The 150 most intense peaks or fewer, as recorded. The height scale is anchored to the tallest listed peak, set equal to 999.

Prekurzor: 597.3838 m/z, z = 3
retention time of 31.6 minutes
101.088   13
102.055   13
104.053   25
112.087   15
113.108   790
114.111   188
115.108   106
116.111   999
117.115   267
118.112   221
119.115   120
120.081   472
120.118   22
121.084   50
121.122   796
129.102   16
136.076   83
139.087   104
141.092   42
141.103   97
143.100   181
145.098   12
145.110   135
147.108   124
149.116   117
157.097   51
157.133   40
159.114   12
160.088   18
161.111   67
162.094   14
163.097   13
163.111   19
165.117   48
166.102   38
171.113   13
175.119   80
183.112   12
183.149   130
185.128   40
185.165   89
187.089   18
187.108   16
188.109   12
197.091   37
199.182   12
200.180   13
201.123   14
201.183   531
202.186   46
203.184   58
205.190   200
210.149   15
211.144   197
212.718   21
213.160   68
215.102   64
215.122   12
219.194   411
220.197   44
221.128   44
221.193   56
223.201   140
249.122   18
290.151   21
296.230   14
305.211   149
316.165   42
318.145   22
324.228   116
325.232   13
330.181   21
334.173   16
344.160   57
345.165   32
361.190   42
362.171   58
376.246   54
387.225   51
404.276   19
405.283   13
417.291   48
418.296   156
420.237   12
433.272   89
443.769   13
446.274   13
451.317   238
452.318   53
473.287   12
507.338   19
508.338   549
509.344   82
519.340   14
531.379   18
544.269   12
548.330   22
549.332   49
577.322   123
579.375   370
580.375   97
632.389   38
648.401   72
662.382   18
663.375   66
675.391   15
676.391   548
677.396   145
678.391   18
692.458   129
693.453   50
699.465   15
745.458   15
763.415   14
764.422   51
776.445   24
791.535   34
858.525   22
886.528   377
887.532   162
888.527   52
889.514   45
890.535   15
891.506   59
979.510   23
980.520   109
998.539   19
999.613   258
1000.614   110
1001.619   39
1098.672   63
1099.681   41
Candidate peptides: {"(itraq8)-QSGVPLLVLAGK(itraq8)": "99%"}
Elemental formula: C68[13C]14H144N20[15N]2O21
Mass error: +0.5 ppm
Intensity explained: 56%
Backbone bonds with an ion: 9 of 11
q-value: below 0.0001
Organism: Acanthochromis polyacanthus
Residues the ladder does not order: S2-G3, P5-L6
Peaks accounted for:
reporter: 113.108
reporter: 114.111
reporter: 115.108
reporter: 116.111
reporter: 117.115
reporter: 118.112
reporter: 119.115
reporter: 120.118
reporter: 121.122
cleaved tag: 305.211
internal PLL: 324.228
internal PLL iso1: 325.232
b(1)+: 433.272
y(1)+: 451.317
y(1)+ iso1: 452.318
y(2)+: 508.338
y(2)+ iso1: 509.344
a(3)+: 549.332
b(3)+: 577.322
y(3)+: 579.375
y(3)+ iso1: 580.375
a(4)+: 648.401
b(4)+: 676.391
b(4)+ iso1: 677.396
y(4)+: 692.458
b(6)+: 886.528
b(6)+ iso1: 887.532
b(7)+: 999.613
b(7)+ iso1: 1000.614
b(7)+ iso2: 1001.619
b(8)+: 1098.672
b(8)+ iso1: 1099.681

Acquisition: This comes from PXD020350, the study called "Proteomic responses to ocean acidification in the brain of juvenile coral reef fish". The biological material was derived from Acanthochromis polyacanthus. Cleavage enzyme: trypsin. Acquisition was done on Q Exactive HF.